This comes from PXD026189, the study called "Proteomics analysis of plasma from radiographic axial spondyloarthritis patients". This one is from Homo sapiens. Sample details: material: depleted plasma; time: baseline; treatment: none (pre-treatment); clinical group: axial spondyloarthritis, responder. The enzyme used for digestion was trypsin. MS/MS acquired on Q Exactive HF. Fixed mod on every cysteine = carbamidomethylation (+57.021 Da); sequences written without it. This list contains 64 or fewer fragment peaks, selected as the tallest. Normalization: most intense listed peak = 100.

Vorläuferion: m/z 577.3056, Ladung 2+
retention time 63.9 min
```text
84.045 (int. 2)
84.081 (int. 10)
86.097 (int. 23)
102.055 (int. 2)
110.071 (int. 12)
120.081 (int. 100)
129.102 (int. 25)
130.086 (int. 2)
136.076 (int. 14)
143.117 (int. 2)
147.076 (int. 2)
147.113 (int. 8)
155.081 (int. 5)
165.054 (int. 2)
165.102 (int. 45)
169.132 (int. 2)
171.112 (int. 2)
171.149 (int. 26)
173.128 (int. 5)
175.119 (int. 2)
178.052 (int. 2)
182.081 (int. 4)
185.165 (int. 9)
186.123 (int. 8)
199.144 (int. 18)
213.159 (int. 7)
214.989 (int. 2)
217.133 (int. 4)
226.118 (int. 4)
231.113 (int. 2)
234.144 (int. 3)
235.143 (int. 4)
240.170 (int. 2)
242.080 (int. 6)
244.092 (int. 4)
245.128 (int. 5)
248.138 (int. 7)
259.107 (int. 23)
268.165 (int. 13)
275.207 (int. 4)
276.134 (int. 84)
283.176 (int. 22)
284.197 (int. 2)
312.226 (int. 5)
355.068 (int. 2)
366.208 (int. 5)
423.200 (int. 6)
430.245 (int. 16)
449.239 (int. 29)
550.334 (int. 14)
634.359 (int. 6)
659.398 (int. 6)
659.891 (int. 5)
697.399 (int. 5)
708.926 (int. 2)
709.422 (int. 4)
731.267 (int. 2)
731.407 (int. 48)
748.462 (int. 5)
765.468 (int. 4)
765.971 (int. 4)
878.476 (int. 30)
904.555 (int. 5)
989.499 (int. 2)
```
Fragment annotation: 120.081: immonium F | 276.134: b2 | 731.407: y7 | 878.476: y8 | 449.239: y4 | 86.097: immonium L/I | 259.107: b2-NH3 | 283.176: internal PGK | 430.245: internal FPGK | 136.076: immonium Y | 550.334: internal PGKPGI | 268.165: internal PGI | 84.081: immonium K-NH3 | 186.123: internal GK | 248.138: a2 | 634.359: y6 | 423.200: b3 | 155.081: internal PG | 366.208: y7 2+ | 245.128: internal FP | 182.081: y1 | 217.133: internal FP-CO | 989.499: y9-NH3 | 84.045: immonium Q-NH3 | 171.112: internal GI | 143.117: internal GI-CO
Likeliest peptide: FQFPGKPGIY
Chance of being right: 99%
Modifications: none
Intensity explained: 66%
Bond coverage: 5 of 9
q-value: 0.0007
Protein: Apolipoprotein B-100 (APOB, P04114)
Protein positions: 4202-4211
Protein's organism: Homo sapiens
Measured neutral mass: 1152.597 Da
Termini: one end was not made by the enzyme
Residues the ladder does not order: F1-Q2, G5-K6, P7-I9